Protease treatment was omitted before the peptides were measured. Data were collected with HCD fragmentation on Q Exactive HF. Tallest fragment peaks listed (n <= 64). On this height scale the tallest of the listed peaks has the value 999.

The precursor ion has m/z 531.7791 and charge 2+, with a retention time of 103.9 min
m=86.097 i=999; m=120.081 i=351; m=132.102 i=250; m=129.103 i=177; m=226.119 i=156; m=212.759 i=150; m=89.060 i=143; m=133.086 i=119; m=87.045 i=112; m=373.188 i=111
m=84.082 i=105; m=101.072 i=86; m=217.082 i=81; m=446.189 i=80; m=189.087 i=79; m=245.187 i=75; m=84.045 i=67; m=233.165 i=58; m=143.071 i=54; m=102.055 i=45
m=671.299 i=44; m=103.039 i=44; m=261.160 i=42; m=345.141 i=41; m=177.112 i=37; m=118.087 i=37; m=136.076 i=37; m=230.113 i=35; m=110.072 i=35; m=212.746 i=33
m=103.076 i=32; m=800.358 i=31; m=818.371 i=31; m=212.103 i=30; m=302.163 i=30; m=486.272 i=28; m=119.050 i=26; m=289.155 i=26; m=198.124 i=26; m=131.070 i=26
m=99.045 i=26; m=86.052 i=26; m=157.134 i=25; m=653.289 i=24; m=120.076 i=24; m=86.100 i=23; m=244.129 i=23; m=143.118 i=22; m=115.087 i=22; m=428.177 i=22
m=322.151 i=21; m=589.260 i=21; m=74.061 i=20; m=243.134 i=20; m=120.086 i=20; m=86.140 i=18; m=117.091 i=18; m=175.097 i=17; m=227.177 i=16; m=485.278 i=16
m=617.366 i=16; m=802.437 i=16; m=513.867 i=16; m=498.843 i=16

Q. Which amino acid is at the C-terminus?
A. L/I (leucine or isoleucine).

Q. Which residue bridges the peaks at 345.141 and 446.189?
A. A residue mass of 101.048, that of threonine (T), matches the observed gap of 101.048.

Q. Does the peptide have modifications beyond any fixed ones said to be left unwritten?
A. None to report.

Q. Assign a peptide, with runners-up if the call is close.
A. SEQTPQFLL (almost certain)

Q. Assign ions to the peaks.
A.
mz,ion
74.061,immonium T
84.045,immonium E-H2O
86.097,immonium L/I
101.072,immonium Q
102.055,immonium E
120.081,immonium F
132.102,y1
189.087,a2
198.124,int(PQ-CO)
212.103,int(QT-H2O)
217.082,b2
226.119,int(PQ)
227.177,y2-H2O
230.113,int(QT)
233.165,int(FL-CO)
245.187,y2
261.160,int(FL)
345.141,b3
373.188,int(PQF)
428.177,b4-H2O
446.189,b4
486.272,int(PQFL)
617.366,y5
653.289,b6-H2O
671.299,b6
800.358,b7-H2O
818.371,b7

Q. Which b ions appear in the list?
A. b2, b3, b4, b6 and b7.

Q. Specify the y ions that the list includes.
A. y1, y2 and y5.

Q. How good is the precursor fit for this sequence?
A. Theory gives m/z 531.7769; the error is then +4.1 ppm.